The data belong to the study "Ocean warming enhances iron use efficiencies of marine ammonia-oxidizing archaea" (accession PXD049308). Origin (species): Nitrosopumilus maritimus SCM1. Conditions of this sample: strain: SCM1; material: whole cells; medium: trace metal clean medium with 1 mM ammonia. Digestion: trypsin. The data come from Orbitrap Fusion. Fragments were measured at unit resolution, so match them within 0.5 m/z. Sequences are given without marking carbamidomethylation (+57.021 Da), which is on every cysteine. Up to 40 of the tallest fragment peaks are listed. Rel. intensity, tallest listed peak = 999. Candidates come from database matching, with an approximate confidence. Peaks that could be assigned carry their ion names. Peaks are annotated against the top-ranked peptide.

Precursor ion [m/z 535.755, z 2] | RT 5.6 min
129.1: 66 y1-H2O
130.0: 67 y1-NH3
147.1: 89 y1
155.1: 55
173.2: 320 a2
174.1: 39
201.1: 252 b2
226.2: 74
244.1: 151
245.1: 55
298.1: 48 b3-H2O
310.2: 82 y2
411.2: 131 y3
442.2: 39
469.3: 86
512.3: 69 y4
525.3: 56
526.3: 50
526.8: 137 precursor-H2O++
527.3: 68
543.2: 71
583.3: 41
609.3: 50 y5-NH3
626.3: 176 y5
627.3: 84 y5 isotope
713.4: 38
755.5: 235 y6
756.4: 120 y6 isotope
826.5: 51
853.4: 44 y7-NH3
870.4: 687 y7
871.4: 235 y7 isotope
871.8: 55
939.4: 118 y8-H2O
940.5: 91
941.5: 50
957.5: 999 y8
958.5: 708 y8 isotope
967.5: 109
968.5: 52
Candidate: LSDENTTYK
Estimated confidence: firm
Modifications: none
Formula: C45H71N11O19
Explained intensity: 79%
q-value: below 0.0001
Source protein: ABC-type phosphate/phosphonate transport system periplasmic component-like protein (Nmar_0250, A9A318)
Taxon: Nitrosopumilus maritimus